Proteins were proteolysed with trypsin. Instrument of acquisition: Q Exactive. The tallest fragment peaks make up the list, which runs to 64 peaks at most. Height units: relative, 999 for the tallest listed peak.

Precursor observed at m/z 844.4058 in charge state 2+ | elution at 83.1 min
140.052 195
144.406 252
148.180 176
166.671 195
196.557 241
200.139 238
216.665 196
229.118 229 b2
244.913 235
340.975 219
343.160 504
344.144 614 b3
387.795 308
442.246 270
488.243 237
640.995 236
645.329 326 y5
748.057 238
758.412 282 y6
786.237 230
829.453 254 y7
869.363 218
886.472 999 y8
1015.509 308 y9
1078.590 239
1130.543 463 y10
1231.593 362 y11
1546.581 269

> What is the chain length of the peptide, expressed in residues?
It has 15 residues.

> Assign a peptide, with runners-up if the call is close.
IDDLTDEGALNINER
ID confidence: fairly confident

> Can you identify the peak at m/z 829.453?
The signal at m/z 829.453 is annotated y7: the last 7 residues (ALNINER), charge 1+.

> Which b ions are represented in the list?
b2 and b3.

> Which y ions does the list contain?
y5, y6, y7, y8, y9, y10 and y11.